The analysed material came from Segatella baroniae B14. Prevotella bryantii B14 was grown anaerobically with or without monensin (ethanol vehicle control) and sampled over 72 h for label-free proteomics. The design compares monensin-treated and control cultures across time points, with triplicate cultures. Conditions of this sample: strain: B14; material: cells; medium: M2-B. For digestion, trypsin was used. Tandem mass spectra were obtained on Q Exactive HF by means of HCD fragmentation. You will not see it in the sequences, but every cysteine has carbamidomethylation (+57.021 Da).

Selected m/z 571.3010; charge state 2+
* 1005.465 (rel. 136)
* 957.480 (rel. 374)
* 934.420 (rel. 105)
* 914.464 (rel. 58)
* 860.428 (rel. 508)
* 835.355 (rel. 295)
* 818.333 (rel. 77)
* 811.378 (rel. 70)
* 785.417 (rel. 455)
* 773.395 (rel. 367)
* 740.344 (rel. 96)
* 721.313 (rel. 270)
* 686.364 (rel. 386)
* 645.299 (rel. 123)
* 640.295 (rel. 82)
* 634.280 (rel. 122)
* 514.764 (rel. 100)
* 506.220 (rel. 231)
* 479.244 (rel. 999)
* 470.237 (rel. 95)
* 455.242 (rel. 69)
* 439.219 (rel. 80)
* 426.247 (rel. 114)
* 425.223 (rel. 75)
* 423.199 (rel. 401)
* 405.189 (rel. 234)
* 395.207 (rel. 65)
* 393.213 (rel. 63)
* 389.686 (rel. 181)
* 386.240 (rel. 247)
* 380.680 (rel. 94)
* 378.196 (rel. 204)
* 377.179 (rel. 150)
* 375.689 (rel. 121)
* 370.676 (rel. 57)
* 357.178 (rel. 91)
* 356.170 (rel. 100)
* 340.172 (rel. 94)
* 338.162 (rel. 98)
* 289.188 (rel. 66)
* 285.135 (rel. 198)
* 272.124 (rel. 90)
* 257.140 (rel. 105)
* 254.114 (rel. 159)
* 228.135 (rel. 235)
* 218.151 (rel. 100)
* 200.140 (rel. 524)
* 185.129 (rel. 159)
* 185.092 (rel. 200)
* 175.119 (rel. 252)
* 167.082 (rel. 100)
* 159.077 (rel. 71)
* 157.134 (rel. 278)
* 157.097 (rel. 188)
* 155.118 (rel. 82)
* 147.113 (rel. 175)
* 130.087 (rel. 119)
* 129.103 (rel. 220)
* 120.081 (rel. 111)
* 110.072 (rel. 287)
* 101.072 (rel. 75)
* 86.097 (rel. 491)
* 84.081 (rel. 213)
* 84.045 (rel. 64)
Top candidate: IAPSSPYHAAK
Estimated confidence: firm, 99%
Close rivals: none found
PTMs: none | Formula: C52H80N14O15 | Cleavages seen: 9 of 10 | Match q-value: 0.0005 | Protein match: 2-deoxy-D-gluconate 3-dehydrogenase (2-keto-3-deoxygluconate oxidoreductase) (PBR_0372, D8DY23) | Protein positions: 157-167 | Protein's organism: Segatella baroniae | Precursor neutral mass: 1140.587 Da
Fragment matches: y1 = 147.113, y2 = 218.151, y3 = 289.188, y4 = 426.247, y6 = 686.364, y7 = 773.395, y8 = 860.428, y9 = 957.480, y9²⁺ = 479.244, y10²⁺ = 514.764, b2 = 185.129, y1-H2O = 129.103, y1-NH3 = 130.087, y2-H2O = 200.140, y7-H2O²⁺ = 378.196, y9-H2O²⁺ = 470.237, a2 = 157.134, int PS-CO = 157.097, int PS-H2O = 167.082, int PS = 185.092, int PSS-H2O = 254.114, int PSS = 272.124, imm(K-NH3) = 84.081, imm(L/I) = 86.097, imm(H) = 110.072